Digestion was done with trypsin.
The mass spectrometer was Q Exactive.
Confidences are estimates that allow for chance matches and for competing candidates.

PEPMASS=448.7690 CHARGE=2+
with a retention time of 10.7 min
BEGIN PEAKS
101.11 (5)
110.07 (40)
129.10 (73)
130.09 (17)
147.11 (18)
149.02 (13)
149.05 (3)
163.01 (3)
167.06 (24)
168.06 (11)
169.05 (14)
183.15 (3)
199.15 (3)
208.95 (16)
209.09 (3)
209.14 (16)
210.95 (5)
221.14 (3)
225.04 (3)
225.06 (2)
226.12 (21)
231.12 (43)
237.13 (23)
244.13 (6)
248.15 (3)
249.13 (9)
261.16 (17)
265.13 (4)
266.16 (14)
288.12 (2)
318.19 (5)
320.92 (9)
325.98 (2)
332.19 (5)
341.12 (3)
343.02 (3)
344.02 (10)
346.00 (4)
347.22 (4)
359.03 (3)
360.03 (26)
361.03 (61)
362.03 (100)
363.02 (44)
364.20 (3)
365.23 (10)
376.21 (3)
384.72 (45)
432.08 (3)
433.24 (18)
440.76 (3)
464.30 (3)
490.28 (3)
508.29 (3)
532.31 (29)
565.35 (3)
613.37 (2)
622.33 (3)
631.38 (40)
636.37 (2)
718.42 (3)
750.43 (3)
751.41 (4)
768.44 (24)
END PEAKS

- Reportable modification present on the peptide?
  No modifications to list.

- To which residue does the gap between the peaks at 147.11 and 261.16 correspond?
  That is a gap of 114.05, so it matches asparagine (N) (residue mass 114.04).

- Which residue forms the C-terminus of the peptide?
  K, that is, lysine.

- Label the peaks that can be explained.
  147.11 → y1
261.16 → y2
332.19 → y3
433.24 → y4
532.31 → y5
631.38 → y6
768.44 → y7
384.72 → y7²⁺
266.16 → b2
365.23 → b3
464.30 → b4
565.35 → b5
750.43 → b7
129.10 → y1-H2O
130.09 → y1-NH3
244.13 → y2-NH3
613.37 → y6-H2O
751.41 → y7-NH3
376.21 → y7-NH3²⁺
248.15 → b2-H2O
249.13 → b2-NH3
347.22 → b3-H2O
101.11 → a1
110.07 → Imm-H

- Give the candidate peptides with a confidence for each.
  - KHVVTANK	99%

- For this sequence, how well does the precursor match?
  The calculated m/z comes out at 448.7693, for an error of -0.6 ppm.

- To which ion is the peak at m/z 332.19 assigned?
  m/z 332.19 is identified as y3, representing the last 3 residues (ANK), charge 1+.